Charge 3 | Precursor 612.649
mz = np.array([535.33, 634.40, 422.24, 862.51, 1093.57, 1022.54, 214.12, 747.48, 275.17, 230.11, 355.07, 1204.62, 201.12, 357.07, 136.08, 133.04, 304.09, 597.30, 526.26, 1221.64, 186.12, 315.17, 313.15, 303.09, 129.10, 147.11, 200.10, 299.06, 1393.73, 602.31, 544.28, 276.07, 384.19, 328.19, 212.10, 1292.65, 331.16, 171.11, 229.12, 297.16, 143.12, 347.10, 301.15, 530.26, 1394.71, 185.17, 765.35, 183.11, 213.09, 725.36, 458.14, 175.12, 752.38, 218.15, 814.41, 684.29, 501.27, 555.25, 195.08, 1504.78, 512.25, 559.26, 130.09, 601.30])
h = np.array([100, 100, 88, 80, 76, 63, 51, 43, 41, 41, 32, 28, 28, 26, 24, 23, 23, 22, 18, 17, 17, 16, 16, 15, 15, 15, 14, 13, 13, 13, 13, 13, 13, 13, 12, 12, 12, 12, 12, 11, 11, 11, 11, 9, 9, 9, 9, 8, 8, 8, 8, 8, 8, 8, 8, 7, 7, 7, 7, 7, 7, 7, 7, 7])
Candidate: [Carbamyl]-AVTQTAQAC[Carbamidomethyl]DLVIFGAK, 55%
Measured neutral mass: 1834.925 Da
Peaks accounted for:
129.10: y1-H2O+
130.09: y1-NH3+
133.04: Imm-C(cam)
147.11: y1+
186.12: a2+
200.10: internal AQ
201.12: y2-NH3+
212.10: internal TQ-H2O
214.12: b2+
218.15: y2+
229.12: internal DL
230.11: internal TQ
275.17: y3+
276.07: internal C[Carbamidomethyl]D
297.16: b3-H2O+
301.15: internal QTA
313.15: internal TQT-H2O
315.17: b3+
328.19: internal DLV
331.16: internal TQT
347.10: internal AC[Carbamidomethyl]D
422.24: y4+
526.26: b5-H2O+
535.33: y5+
544.28: b5+
597.30: b6-H2O+
634.40: y6+
725.36: b7-H2O+
747.48: y7+
752.38: y14-H2O++
814.41: b8+
862.51: y8+
1022.54: y9+
1093.57: y10+
1204.62: y11-NH3+
1221.64: y11+
1393.73: y13+
1394.71: y13+ iso1

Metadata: The sample was prepared from Enterobacter cloacae. Recorded for this sample: strain: ATCC 23355; material: cell lysate; extract: streptavidin enrichment of click-labelled proteins. Proteins were cut into peptides with trypsin. The measurements were made on Q Exactive Plus. These are deconvoluted peaks, so an ion of higher charge, the precursor included, can appear at its 1+ m/z.